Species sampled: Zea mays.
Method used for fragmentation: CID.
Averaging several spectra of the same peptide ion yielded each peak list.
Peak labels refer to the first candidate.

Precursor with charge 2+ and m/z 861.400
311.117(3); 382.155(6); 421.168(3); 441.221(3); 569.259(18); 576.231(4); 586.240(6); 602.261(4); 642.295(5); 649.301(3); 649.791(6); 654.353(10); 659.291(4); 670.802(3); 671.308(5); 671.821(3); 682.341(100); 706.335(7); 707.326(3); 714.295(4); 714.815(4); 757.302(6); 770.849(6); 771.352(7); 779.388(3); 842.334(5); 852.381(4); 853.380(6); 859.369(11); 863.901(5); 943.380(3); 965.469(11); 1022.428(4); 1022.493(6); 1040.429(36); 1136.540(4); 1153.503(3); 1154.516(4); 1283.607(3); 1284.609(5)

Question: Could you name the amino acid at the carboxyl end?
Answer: Tyrosine, symbol Y.

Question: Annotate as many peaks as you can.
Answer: 311.117 y2 +EY; 382.155 y3 +A; 586.240 y5 +FG; 757.302 y7 +GN; 943.380 y8 +W; 1040.429 y9 +P; 1153.503 y10 +I; 569.259 b5; 682.341 b6 +I; 779.388 b7 +P; 965.469 b8 +W; 1022.493 b9 +G; 1136.540 b10 +N; 1283.607 b11 +F; 642.295 b11²⁺; 670.802 b12²⁺ +G; 706.335 b13²⁺ +A; 770.849 b14²⁺ +E; 421.168 y4-H2O; 1022.428 y9-H2O; 654.353 a6; 852.381 prec-H2O²⁺; 602.261 int(PWGNF); 659.291 int(PWGNFG); 771.352 b14²⁺ isotope; 1154.516 y10 isotope; 1284.609 b11 isotope

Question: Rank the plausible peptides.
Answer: RDPAEIPWGNFGAEY (99%)

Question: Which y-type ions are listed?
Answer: y2, y3, y5, y7, y8, y9 and y10.

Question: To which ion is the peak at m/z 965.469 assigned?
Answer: m/z 965.469: b8, the first 8 residues (RDPAEIPW), charge 1+.

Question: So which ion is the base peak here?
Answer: m/z 682.341, ion b6, the first 6 residues (RDPAEI), charge 1+.

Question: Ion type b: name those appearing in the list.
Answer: b5, b6, b7, b8, b9, b10, b11, b12, b13 and b14.